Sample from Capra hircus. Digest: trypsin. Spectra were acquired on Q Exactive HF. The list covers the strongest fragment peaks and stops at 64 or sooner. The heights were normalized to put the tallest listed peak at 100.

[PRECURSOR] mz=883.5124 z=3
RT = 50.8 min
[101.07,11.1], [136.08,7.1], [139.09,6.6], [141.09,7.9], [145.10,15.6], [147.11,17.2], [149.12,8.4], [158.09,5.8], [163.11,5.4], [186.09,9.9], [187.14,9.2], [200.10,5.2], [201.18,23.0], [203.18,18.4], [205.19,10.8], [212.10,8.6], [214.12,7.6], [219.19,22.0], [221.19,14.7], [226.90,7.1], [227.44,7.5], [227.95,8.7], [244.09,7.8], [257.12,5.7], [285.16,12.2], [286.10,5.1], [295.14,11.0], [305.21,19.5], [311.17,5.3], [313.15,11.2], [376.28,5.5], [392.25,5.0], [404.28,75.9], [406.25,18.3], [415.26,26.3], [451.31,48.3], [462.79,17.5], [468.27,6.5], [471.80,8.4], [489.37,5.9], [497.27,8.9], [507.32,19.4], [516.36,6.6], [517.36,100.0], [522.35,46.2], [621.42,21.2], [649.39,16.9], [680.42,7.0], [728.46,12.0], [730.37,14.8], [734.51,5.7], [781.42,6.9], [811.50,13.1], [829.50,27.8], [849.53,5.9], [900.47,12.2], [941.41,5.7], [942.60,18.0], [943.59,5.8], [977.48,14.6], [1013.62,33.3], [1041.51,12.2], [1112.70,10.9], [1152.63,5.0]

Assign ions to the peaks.
y1 +K[+304.2054]	451.31
y2 +A	522.35
y3 +V	621.42
y4 +L	734.51
y5 +D	849.53
y8 +DST	1152.63
b1 +[+304.2054]-V	404.28
b2 +I	517.36
b4 +PN	728.46
b5 +T	829.50
b6 +L	942.60
b7 +A	1013.62
b8 +V	1112.70
b5-H2O	811.50
a1	376.28
a2	489.37
internal-NA	186.09
internal-AQ	200.10
internal-PN	212.10
internal-QD	244.09
internal-NAA	257.12
imm Q	101.07
whole tag	305.21

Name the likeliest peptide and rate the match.
1. [+304.2054]-VIPNTLAVNAAQDSTDLVAK[+304.2054] 0.90

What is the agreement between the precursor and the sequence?
Referenced to the computed m/z of 883.5075, the error is +5.6 ppm.

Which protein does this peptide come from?
T-complex protein 1 subunit alpha (TCP1, A0A452EVX4), residues 447 to 466 (other genes whose proteins hold it: 1).